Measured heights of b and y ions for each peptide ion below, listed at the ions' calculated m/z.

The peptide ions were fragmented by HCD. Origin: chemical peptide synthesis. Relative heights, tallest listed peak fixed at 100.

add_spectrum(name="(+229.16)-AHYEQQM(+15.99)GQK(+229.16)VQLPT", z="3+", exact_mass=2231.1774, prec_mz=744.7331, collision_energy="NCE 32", peaks=[
    (217.118, 100, "y2+"),
    (301.168, 4, "b3++"),
    (301.207, 9, "b1+"),
    (330.202, 9, "y3+"),
    (365.690, 12, "b4++"),
    (429.719, 23, "b5++"),
    (438.266, 13, "b2+"),
    (493.748, 43, "b6++"),
    (567.266, 15, "b7++"),
    (595.777, 9, "b8++"),
    (601.330, 14, "b3+"),
    (659.806, 4, "b9++"),
    (730.372, 24, "b4+"),
    (838.435, 14, "b10++"),
    (858.431, 17, "b5+"),
    (887.969, 13, "b11++"),
    (914.587, 4, "y6+"),
    (951.998, 27, "b12++"),
    (986.489, 9, "b6+"),
    (1008.540, 15, "b13++"),
    (1099.667, 6, "y8+")
])

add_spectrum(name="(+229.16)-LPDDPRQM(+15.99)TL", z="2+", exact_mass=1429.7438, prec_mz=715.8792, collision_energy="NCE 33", peaks=[
    (343.254, 25, "b1+"),
    (462.261, 1, "b6++"),
    (555.334, 8, "b3+"),
    (670.361, 100, "b4+"),
    (761.397, 52, "y6+"),
    (876.424, 1, "y7+"),
    (1088.504, 3, "y9+")
])

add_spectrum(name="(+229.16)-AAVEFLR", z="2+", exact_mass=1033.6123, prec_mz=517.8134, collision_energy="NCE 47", peaks=[
    (175.119, 100, "y1+"),
    (288.203, 11, "y2+"),
    (301.207, 30, "b1+"),
    (372.244, 54, "b2+"),
    (435.271, 16, "y3+"),
    (471.313, 43, "b3+"),
    (564.314, 3, "y4+"),
    (600.355, 57, "b4+"),
    (663.382, 2, "y5+"),
    (734.420, 4, "y6+"),
    (747.424, 7, "b5+")
])

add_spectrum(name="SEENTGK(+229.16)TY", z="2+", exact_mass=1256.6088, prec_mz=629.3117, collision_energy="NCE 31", peaks=[
    (182.081, 7, "y1+"),
    (217.082, 57, "b2+"),
    (283.129, 21, "y2+"),
    (346.124, 16, "b3+"),
    (399.732, 5, "y5++"),
    (456.753, 3, "y6++"),
    (460.167, 5, "b4+"),
    (488.251, 2, "b7++"),
    (538.775, 1, "b8++"),
    (561.215, 9, "b5+"),
    (640.387, 19, "y3+"),
    (697.408, 100, "y4+"),
    (798.456, 61, "y5+"),
    (912.499, 49, "y6+"),
    (975.494, 12, "b7+"),
    (1041.541, 33, "y7+")
])

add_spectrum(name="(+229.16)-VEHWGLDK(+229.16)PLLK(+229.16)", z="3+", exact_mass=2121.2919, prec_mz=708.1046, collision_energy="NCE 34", peaks=[
    (329.239, 11, "b1+"),
    (376.276, 17, "y1+"),
    (458.281, 22, "b2+"),
    (489.360, 8, "y2+"),
    (528.881, 100, "y5++"),
    (533.780, 3, "b7++"),
    (586.394, 9, "y6++"),
    (595.340, 16, "b3+"),
    (642.936, 4, "y7++"),
    (671.447, 18, "y8++"),
    (699.497, 35, "y4+"),
    (712.409, 32, "b8++"),
    (764.487, 20, "y9++"),
    (781.419, 8, "b4+"),
    (817.477, 6, "b10++"),
    (833.016, 17, "y10++"),
    (838.441, 3, "b5+"),
    (874.019, 6, "b11++"),
    (897.538, 14, "y11++"),
    (951.525, 3, "b6+"),
    (1056.755, 5, "y5+"),
    (1066.552, 37, "b7+"),
    (1171.781, 2, "y6+")
])

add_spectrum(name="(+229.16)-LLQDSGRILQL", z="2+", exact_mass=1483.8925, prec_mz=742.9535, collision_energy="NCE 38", peaks=[
    (132.102, 3, "y1+"),
    (260.160, 11, "y2+"),
    (343.254, 100, "b1+"),
    (373.245, 4, "y3+"),
    (456.338, 44, "b2+"),
    (500.293, 39, "b7++"),
    (556.835, 10, "b8++"),
    (584.397, 25, "b3+"),
    (613.377, 15, "b9++"),
    (642.430, 3, "y5+"),
    (677.406, 25, "b10++"),
    (699.424, 80, "b4+"),
    (786.483, 93, "y7+"),
    (843.477, 8, "b6+"),
    (901.510, 14, "y8+"),
    (1029.569, 24, "y9+"),
    (1142.653, 34, "y10+"),
    (1225.747, 1, "b9+")
])

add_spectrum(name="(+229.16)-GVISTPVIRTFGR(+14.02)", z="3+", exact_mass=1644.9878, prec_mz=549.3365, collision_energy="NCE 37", peaks=[
    (189.135, 67, "y1+"),
    (246.156, 14, "y2+"),
    (287.192, 30, "b1+"),
    (325.690, 8, "y5++"),
    (382.232, 12, "y6++"),
    (386.260, 88, "b2+"),
    (393.224, 23, "y3+"),
    (431.767, 2, "y7++"),
    (480.293, 41, "y8++"),
    (494.272, 68, "y4+"),
    (499.344, 68, "b3+"),
    (530.817, 13, "y9++"),
    (574.333, 28, "y10++"),
    (576.869, 21, "b9++"),
    (586.376, 75, "b4+"),
    (627.393, 3, "b10++"),
    (630.875, 44, "y11++"),
    (650.373, 5, "y5+"),
    (680.409, 16, "y12++"),
    (687.424, 100, "b5+"),
    (700.927, 3, "b11++"),
    (729.438, 21, "b12++"),
    (763.457, 3, "y6+"),
    (883.545, 21, "b7+"),
    (959.578, 8, "y8+"),
    (996.629, 4, "b8+"),
    (1147.658, 4, "y10+")
])

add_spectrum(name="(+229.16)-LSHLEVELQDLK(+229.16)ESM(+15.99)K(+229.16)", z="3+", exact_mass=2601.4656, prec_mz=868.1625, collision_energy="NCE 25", peaks=[
    (343.254, 33, "b1+"),
    (376.276, 17, "y1+"),
    (430.286, 17, "b2+"),
    (567.345, 17, "b3+"),
    (605.367, 100, "y6++"),
    (610.343, 17, "y3+"),
    (662.881, 17, "y7++"),
    (697.380, 8, "b10++"),
    (739.386, 17, "y4+"),
    (783.452, 25, "y9++"),
    (809.472, 25, "b5+"),
    (908.540, 8, "b6+"),
    (932.551, 25, "b12++"),
    (962.029, 25, "y12++"),
    (997.072, 25, "b13++"),
    (1037.583, 17, "b7+"),
    (1040.588, 8, "b14++"),
    (1114.106, 8, "b15++"),
    (1130.617, 42, "y15++"),
    (1393.752, 33, "b10+")
])

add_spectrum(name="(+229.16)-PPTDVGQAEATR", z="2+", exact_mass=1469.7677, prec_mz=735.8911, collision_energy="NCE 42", peaks=[
    (175.119, 64, "y1+"),
    (276.167, 10, "y2+"),
    (327.223, 7, "b1+"),
    (347.204, 45, "y3+"),
    (476.246, 7, "y4+"),
    (525.323, 6, "b3+"),
    (547.283, 11, "y5+"),
    (640.350, 88, "b4+"),
    (675.342, 4, "y6+"),
    (732.363, 16, "y7+"),
    (739.419, 23, "b5+"),
    (796.440, 20, "b6+"),
    (831.432, 100, "y8+"),
    (924.499, 18, "b7+"),
    (946.459, 10, "y9+"),
    (995.536, 8, "b8+"),
    (1047.506, 5, "y10+"),
    (1124.578, 9, "b9+"),
    (1144.559, 35, "y11+"),
    (1195.616, 3, "b10+")
])

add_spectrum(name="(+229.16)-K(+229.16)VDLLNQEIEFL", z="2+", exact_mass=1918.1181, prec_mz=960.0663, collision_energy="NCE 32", peaks=[
    (132.102, 3, "y1+"),
    (279.170, 10, "y2+"),
    (571.371, 11, "b6++"),
    (587.428, 4, "b1+"),
    (635.400, 26, "b7++"),
    (699.922, 100, "b8++"),
    (756.464, 33, "b9++"),
    (801.523, 11, "b3+"),
    (820.985, 42, "b10++"),
    (894.519, 4, "b11++"),
    (914.608, 4, "b4+"),
    (1027.692, 5, "b5+"),
    (1141.734, 4, "b6+"),
    (1269.793, 2, "b7+"),
    (1398.836, 3, "b8+")
])

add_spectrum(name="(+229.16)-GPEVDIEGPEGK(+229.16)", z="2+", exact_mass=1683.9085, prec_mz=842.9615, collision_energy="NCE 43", peaks=[
    (287.192, 79, "b1+"),
    (376.276, 26, "y1+"),
    (384.244, 7, "b2+"),
    (433.297, 60, "y2+"),
    (513.287, 75, "b3+"),
    (562.340, 3, "y3+"),
    (612.355, 15, "b4+"),
    (659.393, 19, "y4+"),
    (716.414, 37, "y5+"),
    (727.382, 100, "b5+"),
    (840.466, 10, "b6+"),
    (845.457, 10, "y6+"),
    (958.541, 7, "y7+"),
    (969.509, 10, "b7+"),
    (1026.531, 4, "b8+"),
    (1073.568, 3, "y8+"),
    (1172.636, 1, "y9+")
])

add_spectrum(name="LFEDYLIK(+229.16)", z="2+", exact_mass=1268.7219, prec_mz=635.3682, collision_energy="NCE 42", peaks=[
    (261.160, 22, "b2+"),
    (376.276, 100, "y1+"),
    (390.202, 2, "b3+"),
    (489.360, 88, "y2+"),
    (505.229, 3, "b4+"),
    (602.444, 36, "y3+"),
    (765.507, 14, "y4+"),
    (880.534, 10, "y5+"),
    (1009.577, 5, "y6+")
])